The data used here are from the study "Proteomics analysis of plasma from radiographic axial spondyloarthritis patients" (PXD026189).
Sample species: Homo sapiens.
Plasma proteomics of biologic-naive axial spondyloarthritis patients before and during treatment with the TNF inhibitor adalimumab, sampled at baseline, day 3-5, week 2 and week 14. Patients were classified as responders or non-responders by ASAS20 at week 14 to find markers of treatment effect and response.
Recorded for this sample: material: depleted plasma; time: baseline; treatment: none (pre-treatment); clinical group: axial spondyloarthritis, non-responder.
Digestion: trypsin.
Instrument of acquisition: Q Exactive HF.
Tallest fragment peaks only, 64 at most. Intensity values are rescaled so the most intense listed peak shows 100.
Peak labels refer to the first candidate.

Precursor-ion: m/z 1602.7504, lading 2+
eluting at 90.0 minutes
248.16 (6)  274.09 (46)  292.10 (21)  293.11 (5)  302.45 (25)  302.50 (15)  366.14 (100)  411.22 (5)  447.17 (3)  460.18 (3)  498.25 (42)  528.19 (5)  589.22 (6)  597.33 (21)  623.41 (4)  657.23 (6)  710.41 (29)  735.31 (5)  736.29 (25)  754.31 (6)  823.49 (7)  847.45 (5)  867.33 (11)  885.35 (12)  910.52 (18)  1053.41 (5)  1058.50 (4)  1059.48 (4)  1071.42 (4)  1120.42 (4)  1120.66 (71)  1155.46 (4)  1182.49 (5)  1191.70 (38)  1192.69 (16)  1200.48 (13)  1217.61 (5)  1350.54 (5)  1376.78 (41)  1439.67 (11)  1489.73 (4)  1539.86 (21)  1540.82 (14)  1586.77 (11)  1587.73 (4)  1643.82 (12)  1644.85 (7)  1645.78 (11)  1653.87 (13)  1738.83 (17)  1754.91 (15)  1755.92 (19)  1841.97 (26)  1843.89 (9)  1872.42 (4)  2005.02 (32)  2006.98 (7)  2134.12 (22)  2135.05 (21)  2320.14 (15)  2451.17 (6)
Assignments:
248.16	y2+ +TK
411.22	y3+ +Y
498.25	y4+ +S
597.33	y5+ +V
710.41	y6+ +L
823.49	y7+ +L
910.52	y8+ +S
1120.66	y10+ +PL
1191.70	y11+ +A
1376.78	y13+ +GQ
1539.86	y14+ +Y
1653.87	y15+ +N
1754.91	y16+ +T
1841.97	y17+ +S
2005.02	y18+ +Y
2320.14	y20+ +WE
2451.17	y21+ +M
293.11	b2+ +EY
754.31	b6+
885.35	b7+ +M
1071.42	b8+ +W
1200.48	b9+ +E
1217.61	y21-NH3++
460.18	b4-H2O+
589.22	b5-H2O+
736.29	b6-H2O+
867.33	b7-H2O+
1053.41	b8-H2O+
447.17	internal MWE
623.41	internal PLSLLV
1755.92	y16+ isotope
Top candidate: EYANQ(+0.98)FMWEYSTNYGQAPLSLLVSYTK - leaning; or EYAN(+0.98)QFMWEYSTNYGQAPLSLLVSYTK - doubtful
The doubt is over which residue is modified.
Protein: Vitamin D-binding protein (GC, P02774)
Position in protein: 154-180
Neutral mass: 3203.486 Da